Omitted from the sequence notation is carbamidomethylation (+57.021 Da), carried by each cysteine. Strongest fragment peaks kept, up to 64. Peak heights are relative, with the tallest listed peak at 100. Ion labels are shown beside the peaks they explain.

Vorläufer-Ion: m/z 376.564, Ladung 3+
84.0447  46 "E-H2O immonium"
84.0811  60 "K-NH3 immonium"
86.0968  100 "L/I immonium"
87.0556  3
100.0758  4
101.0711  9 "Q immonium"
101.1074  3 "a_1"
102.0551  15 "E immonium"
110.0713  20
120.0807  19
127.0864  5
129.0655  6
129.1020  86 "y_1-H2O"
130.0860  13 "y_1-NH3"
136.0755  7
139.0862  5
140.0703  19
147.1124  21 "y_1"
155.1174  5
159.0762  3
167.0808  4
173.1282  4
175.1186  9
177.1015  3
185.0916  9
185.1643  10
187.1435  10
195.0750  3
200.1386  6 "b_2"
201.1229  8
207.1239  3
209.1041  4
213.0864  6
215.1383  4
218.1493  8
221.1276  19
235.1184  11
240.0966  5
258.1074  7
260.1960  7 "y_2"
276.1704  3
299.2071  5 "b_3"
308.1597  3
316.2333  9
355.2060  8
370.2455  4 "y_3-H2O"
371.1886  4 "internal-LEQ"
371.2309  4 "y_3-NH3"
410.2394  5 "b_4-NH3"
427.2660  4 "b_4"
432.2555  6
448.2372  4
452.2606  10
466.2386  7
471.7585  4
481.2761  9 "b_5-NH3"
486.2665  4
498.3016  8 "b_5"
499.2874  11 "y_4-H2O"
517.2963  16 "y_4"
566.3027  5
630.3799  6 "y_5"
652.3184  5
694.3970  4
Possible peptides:
- KAVQALEQIK (prob. 0.99)
Modifications: none
Elemental formula: C50H90N14O15
Calculated monoisotopic mass: 1126.6710 Da
Share of listed intensity explained: 60%
Bond coverage: 7 of 9
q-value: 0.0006
Protein: AAEL010756-PA (AaeL_AAEL010756, Q0IEG9)
Precursor neutral mass: 1126.670 Da

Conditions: Species in the dataset: Aedes aegypti and Dengue virus. Peptides were produced with trypsin as the protease.